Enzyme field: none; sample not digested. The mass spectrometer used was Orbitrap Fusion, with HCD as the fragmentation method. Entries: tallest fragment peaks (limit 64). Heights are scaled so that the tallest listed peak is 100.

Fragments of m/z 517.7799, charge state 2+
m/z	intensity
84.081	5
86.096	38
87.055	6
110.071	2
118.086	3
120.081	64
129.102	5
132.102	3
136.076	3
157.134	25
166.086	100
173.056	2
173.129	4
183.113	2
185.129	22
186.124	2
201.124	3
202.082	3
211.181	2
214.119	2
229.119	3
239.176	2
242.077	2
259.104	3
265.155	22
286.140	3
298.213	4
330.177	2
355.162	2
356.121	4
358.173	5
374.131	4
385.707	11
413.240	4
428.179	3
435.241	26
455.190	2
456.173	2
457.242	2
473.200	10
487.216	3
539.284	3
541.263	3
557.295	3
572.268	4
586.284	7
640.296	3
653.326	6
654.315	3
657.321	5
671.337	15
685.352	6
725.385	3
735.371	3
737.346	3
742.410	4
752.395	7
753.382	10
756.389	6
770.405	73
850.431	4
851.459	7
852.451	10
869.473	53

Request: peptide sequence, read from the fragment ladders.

Taking the precursor at m/z 517.7799 with its charge of 2+, we get a neutral mass of 1033.545 Da.

y series (read from the C-terminus; start 19.018, water plus a proton):
y1 166.086: +147.068 = F
y2 265.155: +99.069 = V
y ion 737.346: +472.191 = residues left unassigned
y ion 850.431: +113.085 = L/I
Interval from the last y ion to the full peptide (MH+): 184.12 = a gap that may be A + L/I (this step gives no order)

Series: b; read from: N-terminus; start: a proton (1.007):
b2 185.129: +184.122 = a gap that may be A + L/I (this step gives no order)
b3 298.213: +113.084 = L/I
b4 413.240: +115.027 = D
b6 557.295: +144.055 = a gap that may be G + S (this step gives no order)
b7 671.337: +114.042 = N
b8 770.405: +99.068 = V
b9 869.473: +99.068 = V
Last b ion to MH+ minus water: 147.07 = F

What the steps support is <184.122>LD<144.055>NVVF; they leave the rest open. L is written for L/I.

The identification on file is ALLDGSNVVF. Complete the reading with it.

AL accounts for the 184.122 gap (calc. 184.121).
GS accounts for the 144.055 gap (calc. 144.053).
Total: 1033.544 Da calculated, 1033.545 Da from the precursor.

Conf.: very strong
Ion assignments:
- y1, 166.086
- y2, 265.155
- y7, 737.346
- y8, 850.431
- b2, 185.129
- b3, 298.213
- b4, 413.240
- b6, 557.295
- b7, 671.337
- b8, 770.405
- b9, 869.473
- b6-H2O, 539.284
- b7-H2O, 653.326
- b7-NH3, 654.315
- b8-H2O, 752.395
- b8-NH3, 753.382
- b9-H2O, 851.459
- b9-NH3, 852.451
- a2, 157.134
- a8, 742.410
- internal DG, 173.056
- internal NV-CO, 186.124
- internal LD-CO, 201.124
- internal SN, 202.082
- internal NV, 214.119
- internal LD, 229.119
- internal GSN, 259.104
- internal LDG, 286.140
- internal GSNV, 358.173
- internal DGSN, 374.131
- L/I immonium, 86.096
- N immonium, 87.055
- F immonium, 120.081